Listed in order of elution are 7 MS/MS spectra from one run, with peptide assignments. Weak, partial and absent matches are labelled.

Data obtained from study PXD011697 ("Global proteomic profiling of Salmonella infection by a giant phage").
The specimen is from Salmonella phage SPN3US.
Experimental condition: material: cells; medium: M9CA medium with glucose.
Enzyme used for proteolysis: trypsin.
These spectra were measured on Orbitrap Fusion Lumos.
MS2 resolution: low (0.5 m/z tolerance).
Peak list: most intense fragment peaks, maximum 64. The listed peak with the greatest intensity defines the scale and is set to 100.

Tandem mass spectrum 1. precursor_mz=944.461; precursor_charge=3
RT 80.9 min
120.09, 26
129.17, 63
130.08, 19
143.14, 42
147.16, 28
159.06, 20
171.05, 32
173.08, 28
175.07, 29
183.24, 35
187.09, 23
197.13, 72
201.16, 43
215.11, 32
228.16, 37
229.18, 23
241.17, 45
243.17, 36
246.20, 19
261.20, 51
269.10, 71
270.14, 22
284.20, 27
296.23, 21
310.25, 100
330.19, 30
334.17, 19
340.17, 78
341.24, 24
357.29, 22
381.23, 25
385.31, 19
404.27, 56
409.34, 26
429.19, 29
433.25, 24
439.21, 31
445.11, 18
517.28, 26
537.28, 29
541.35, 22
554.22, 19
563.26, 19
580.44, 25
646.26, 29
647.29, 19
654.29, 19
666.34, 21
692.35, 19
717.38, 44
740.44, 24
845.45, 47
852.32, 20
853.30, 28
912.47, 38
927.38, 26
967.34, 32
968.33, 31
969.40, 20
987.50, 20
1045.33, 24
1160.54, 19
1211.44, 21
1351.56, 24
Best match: (+26)-ELAVQSANSTNSQSDLDSIQAEITQR
Posterior probability: 0.40
Measured neutral mass: 2830.361 Da
Interpreted peaks:
175.07 y1
404.27 y3
517.28 y4
646.26 y5
717.38 y6
845.45 y7
1160.54 y10
269.10 b2
340.17 b3
439.21 b4
284.20 b5++
654.29 b6
1211.44 b12-NH3
241.17 a2

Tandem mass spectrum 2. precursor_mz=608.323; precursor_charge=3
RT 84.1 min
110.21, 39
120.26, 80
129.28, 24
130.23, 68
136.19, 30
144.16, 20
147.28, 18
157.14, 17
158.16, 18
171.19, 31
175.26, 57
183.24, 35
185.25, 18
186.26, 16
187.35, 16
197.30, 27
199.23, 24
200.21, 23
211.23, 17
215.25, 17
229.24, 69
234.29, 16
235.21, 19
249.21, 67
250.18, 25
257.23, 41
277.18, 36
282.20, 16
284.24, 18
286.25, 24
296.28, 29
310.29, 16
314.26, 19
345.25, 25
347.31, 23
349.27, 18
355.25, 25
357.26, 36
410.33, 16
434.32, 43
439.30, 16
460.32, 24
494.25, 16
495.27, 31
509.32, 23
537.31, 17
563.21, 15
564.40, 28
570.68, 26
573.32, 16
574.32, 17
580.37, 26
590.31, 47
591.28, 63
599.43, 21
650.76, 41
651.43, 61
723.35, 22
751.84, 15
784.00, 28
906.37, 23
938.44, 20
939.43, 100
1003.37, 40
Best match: (+26)-MVVTLIHPIAM(ox)DDGLR
Posterior probability: 0.90
PTMs: an acetaldehyde adduct on the N-terminus and oxidation on M11
Theoretical neutral mass: 1821.9481 Da
Share of listed intensity explained: 24%
Measured neutral mass: 1821.947 Da
Interpreted peaks:
175.26 y1
345.25 y3
460.32 y4
906.37 y8
1003.37 y9
784.00 y14++
158.16 b1
257.23 b2
157.14 y1-H2O
439.30 b4-H2O
130.23 a1
229.24 a2
110.21 immonium H

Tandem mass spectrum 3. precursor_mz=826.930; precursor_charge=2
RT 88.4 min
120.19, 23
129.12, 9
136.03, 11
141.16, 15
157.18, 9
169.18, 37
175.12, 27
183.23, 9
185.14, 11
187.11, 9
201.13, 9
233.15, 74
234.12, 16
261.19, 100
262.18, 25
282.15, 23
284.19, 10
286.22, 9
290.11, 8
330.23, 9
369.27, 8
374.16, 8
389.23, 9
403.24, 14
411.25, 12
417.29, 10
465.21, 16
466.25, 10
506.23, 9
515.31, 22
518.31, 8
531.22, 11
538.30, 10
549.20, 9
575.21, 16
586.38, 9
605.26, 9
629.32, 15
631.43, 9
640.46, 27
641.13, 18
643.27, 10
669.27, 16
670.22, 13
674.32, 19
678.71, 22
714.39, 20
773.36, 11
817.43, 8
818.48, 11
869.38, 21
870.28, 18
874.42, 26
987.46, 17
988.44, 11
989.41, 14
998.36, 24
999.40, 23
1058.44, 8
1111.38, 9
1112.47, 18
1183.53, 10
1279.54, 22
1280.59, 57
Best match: LFIPAIQ(deam)SIYSEDR
Posterior probability: 0.95
PTMs: deamidation on Q7
Theoretical neutral mass: 1651.8457 Da
Share of listed intensity explained: 36%
From protein: Putative tail sheath protein (SPN3US_0256, G5DEZ9)
Measured neutral mass: 1651.845 Da
Interpreted peaks:
175.12 y1
290.11 y2
506.23 y4
669.27 y5
869.38 y7
998.36 y8
1111.38 y9
1279.54 y11
640.46 y11++
261.19 b2
374.16 b3
157.18 y1-H2O
233.15 a2
817.43 prec-H2O++
120.19 immonium F
136.03 immonium Y

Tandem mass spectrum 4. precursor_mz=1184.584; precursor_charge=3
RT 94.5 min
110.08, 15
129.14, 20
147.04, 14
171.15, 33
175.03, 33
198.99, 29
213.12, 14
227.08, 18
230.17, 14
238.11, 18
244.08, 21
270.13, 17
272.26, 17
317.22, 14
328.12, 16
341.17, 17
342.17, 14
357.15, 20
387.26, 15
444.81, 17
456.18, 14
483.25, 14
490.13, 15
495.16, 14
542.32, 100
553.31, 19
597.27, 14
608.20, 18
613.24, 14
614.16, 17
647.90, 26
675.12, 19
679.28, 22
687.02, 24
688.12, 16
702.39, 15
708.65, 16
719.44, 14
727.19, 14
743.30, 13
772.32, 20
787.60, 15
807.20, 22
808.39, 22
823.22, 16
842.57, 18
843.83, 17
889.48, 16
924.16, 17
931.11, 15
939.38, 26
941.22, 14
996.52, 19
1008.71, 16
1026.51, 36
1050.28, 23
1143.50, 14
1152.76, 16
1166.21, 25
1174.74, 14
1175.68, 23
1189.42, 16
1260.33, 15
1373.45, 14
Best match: VVEGTQFEC(cam)LK(cam)DTFVGPTLIAYSMEHPGAAAR
Posterior probability: 0.70
Measured neutral mass: 3550.730 Da
Interpreted peaks:
175.03 y1
317.22 y3
542.32 y6
679.28 y7
939.38 y9
1026.51 y10
1189.42 y11
1260.33 y12
1373.45 y13
198.99 b2
328.12 b3
614.16 b6
1050.28 b9
597.27 b6-NH3
743.30 b7-H2O
171.15 a2
357.15 a4
110.08 immonium H

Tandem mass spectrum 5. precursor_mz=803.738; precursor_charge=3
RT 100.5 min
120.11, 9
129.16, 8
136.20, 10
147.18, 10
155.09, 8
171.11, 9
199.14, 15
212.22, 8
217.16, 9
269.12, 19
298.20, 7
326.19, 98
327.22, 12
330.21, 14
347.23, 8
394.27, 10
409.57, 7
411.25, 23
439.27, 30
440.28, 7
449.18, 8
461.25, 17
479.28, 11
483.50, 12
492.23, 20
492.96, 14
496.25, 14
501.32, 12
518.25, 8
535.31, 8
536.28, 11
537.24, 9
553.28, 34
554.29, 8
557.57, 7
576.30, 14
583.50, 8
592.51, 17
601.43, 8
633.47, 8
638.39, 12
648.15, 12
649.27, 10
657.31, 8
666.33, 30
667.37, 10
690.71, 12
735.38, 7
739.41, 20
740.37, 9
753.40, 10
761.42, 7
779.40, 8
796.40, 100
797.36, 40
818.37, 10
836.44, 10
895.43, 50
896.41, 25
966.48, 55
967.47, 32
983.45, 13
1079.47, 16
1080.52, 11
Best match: (+26)-AGNGLGGLSTM(ox)LSEIAVGYDNSLK
Posterior probability: 0.85
PTMs: an acetaldehyde adduct on the N-terminus and oxidation on M11
Theoretical neutral mass: 2408.1893 Da
Share of listed intensity explained: 76%
From protein: Uncharacterized protein (SPN3US_0022, G5DEB5)
Measured neutral mass: 2408.192 Da
Interpreted peaks:
147.18 y1
347.23 y3
461.25 y4
576.30 y5
739.41 y6
796.40 y7
895.43 y8
966.48 y9
1079.47 y10
155.09 b2
269.12 b3
326.19 b4
439.27 b5
496.25 b6
553.28 b7
666.33 b8
753.40 b9
601.43 b13++
129.16 y1-H2O
330.21 y3-NH3
779.40 y7-NH3
535.31 b7-H2O
536.28 b7-NH3
735.38 b9-H2O
983.45 b11-H2O
592.51 b13-H2O++
298.20 a4
411.25 a5
638.39 a8
136.20 immonium Y
440.28 b5 isotope
554.29 b7 isotope
667.37 b8 isotope
740.37 y6 isotope
797.36 y7 isotope
896.41 y8 isotope
967.47 y9 isotope
1080.52 y10 isotope

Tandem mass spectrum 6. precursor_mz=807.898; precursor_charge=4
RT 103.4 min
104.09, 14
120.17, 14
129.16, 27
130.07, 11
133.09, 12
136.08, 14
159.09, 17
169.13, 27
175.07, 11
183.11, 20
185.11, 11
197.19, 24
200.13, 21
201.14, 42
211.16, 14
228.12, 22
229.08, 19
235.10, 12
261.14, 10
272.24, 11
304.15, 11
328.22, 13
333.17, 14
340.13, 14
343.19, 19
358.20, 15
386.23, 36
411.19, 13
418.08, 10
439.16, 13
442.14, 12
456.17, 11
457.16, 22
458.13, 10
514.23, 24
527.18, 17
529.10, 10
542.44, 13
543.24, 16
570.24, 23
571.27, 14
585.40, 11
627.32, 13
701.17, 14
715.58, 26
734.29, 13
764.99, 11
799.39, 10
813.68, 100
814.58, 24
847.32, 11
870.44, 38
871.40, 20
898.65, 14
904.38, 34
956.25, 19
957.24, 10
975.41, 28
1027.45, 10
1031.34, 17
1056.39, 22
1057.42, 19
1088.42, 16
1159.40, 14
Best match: EVEVKPTDQMC(cam)N(deam)GLPVMEIWGWIKPNR at M+1
Posterior probability: 0.80
Not ruled out: EVEVKPTDQ(deam)MC(cam)NGLPVMEIWGWIKPNR at M+1 (prob. 0.10)
From protein: Putative virion structural protein 23 (SPN3US_0245, G5DEY8)
Measured neutral mass: 3227.563 Da (M+1 peak)
Interpreted peaks (best match):
175.07 y1
386.23 y3
514.23 y4
627.32 y5
870.44 y7
1056.39 y8
764.99 y12++
813.68 y13++
898.65 y15++
358.20 b3
457.16 b4
340.13 b3-H2O
439.16 b4-H2O
201.14 a2
585.40 y9++ or b5
104.09 immonium M
159.09 immonium W
871.40 y7 isotope

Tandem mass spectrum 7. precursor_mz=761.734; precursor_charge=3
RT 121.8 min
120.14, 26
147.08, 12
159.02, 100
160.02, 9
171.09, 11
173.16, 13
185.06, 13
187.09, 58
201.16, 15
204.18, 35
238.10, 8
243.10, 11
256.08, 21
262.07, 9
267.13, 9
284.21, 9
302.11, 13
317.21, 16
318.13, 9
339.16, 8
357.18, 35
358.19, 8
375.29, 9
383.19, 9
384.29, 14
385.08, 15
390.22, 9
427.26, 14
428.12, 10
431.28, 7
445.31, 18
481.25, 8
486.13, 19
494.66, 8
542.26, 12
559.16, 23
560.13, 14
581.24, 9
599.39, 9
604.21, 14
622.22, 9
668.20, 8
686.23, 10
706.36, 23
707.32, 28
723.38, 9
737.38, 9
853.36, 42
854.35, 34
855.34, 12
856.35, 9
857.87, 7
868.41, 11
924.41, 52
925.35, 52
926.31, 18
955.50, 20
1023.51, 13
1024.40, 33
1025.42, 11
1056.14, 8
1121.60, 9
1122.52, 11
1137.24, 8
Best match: SVSTPSAQ(deam)TLSSLVAFFNQLGK
Posterior probability: 0.50
Not ruled out: SVSTPSAQTLSSLVAFFN(deam)QLGK (prob. 0.30)
The doubt is over which residue is modified.
Measured neutral mass: 2282.180 Da
Interpreted peaks (best match):
147.08 y1
204.18 y2
317.21 y3
445.31 y4
706.36 y6
853.36 y7
924.41 y8
1023.51 y9
187.09 b2
375.29 b4
256.08 b3-H2O
357.18 b4-H2O
159.02 a2
427.26 y4-H2O or y7++
542.26 y5-NH3 or b6-NH3
559.16 b6 or y5
955.50 b10-H2O or y18++
120.14 immonium F
358.19 b4-H2O isotope